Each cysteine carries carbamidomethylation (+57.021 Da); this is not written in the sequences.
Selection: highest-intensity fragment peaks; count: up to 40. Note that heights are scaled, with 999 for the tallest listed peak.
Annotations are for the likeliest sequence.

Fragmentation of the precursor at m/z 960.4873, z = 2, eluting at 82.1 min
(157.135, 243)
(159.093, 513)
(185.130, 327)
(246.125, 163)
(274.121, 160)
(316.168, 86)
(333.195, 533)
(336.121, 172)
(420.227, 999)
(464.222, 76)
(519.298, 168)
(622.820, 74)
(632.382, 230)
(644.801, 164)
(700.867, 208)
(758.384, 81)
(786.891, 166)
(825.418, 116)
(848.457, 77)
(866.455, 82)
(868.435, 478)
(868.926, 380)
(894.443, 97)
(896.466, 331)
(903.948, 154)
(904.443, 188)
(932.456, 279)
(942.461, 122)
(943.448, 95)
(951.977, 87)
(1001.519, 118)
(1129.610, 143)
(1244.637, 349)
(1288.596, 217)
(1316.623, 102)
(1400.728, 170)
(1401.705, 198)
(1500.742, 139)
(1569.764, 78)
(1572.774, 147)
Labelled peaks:
* 333.195 = y2
* 420.227 = y3
* 519.298 = y4
* 632.382 = y5
* 848.457 = y7
* 1001.519 = y8
* 1129.610 = y9
* 1244.637 = y10
* 622.820 = y10++
* 1400.728 = y12
* 700.867 = y12++
* 758.384 = y13++
* 1572.774 = y14
* 786.891 = y14++
* 903.948 = y16++
* 185.130 = b2
* 1288.596 = b12
* 644.801 = b12++
* 1500.742 = b14
* 316.168 = y2-NH3
* 1569.764 = b15-H2O
* 157.135 = a2
* 951.977 = parent-NH3++
* 246.125 = internal-SW-CO
* 274.121 = internal-SW
* 336.121 = internal-YGD
* 159.093 = imm(W)
* 904.443 = y16++ iso1
Peptide call: IAYGDGVDKH(ox)TDLVSWK
Conf.: 0.90
Chemical formula: C86H130N22O28
Precursor mass error: +9.1 ppm
Intensity explained: 72%
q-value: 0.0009
Protein match: Low molecular mass lipoprotein PBMHP-12 (P09335)
Species: Bombyx mori
Observed mass: 1918.960 Da

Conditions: organism=Bombyx mori. Sample conditions: material: whole animal; time: egg, freshly laid (white); stage: egg. Digestion protease: trypsin. The fragmentation method was HCD, and the measurements were made on Orbitrap Exploris 480.